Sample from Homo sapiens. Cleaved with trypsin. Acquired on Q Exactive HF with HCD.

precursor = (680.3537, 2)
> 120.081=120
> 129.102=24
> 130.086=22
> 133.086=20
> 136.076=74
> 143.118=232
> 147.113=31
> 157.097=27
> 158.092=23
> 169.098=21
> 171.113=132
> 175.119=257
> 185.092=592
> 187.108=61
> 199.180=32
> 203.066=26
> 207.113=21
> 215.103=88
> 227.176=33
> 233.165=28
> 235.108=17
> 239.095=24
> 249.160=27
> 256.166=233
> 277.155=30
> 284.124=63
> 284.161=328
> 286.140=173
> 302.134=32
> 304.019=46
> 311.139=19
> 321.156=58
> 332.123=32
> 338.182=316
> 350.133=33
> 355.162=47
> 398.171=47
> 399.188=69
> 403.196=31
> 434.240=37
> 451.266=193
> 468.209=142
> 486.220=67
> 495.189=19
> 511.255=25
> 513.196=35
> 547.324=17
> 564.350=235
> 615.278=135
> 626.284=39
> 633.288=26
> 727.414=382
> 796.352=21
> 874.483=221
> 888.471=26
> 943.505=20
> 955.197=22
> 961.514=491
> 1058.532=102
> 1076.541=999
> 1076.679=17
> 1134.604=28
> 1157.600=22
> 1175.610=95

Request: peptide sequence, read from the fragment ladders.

The precursor m/z of 680.3537 at charge 2+ translates to a neutral mass of 1358.693 Da.

Take water plus a proton (19.018) as the start and read the y series from the C-terminus:
y1 175.119: +156.101 = R
y2 338.182: +163.063 = Y
y3 451.266: +113.084 = L/I
y4 564.350: +113.084 = L/I
y5 727.414: +163.064 = Y
y6 874.483: +147.069 = F
y7 961.514: +87.031 = S
y8 1076.541: +115.027 = D
y9 1175.610: +99.069 = V
End of the y ladder to MH+: 184.09 = a gap that fits P + S (order open)

b ions: N-terminus first, starting mass one proton (1.007):
b2 185.092: +184.085 = a gap that fits P + S (order open)
b3 284.161: +99.069 = V
b4 399.188: +115.027 = D
b5 486.220: +87.032 = S
b6 633.288: +147.068 = F
b7 796.352: +163.064 = Y

These singly charged ions give only part of the sequence: {184.085}VDSFYLLYR. L = Leu or Ile.

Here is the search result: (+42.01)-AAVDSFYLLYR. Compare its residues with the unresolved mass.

184.085 Da is (+42.01)-AA, whose residues add up to 184.085.
Total: 1358.687 Da calculated, 1358.693 Da from the precursor.

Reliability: 99%
Ion assignments: 175.12 = y1, 338.18 = y2, 451.27 = y3, 564.35 = y4, 727.41 = y5, 874.48 = y6, 961.51 = y7, 1076.54 = y8, 1175.61 = y9, 185.09 = b2, 284.16 = b3, 399.19 = b4, 486.22 = b5, 633.29 = b6, 796.35 = b7, 158.09 = y1-NH3, 321.16 = y2-NH3, 434.24 = y3-NH3, 547.32 = y4-NH3, 943.51 = y7-H2O, 1058.53 = y8-H2O, 1157.60 = y9-H2O, 468.21 = b5-H2O, 615.28 = b6-H2O, 157.10 = a2, 256.17 = a3, 143.12 = AV-CO internal, 171.11 = AV internal, 187.11 = VD-CO internal, 199.18 = LL-CO internal, 203.07 = DS internal, 207.11 = SF-CO internal, 215.10 = VD internal, 227.18 = LL internal, 235.11 = SF internal, 249.16 = YL-CO internal, 277.16 = YL internal, 284.12 = VDS-H2O internal, 286.14 = AVD internal, 302.13 = VDS internal, 311.14 = FY internal, 332.12 = DSF-H2O internal, 350.13 = DSF internal, 398.17 = SFY internal, 511.26 = SFYL internal, 513.20 = DSFY internal, 120.08 = F immonium, 136.08 = Y immonium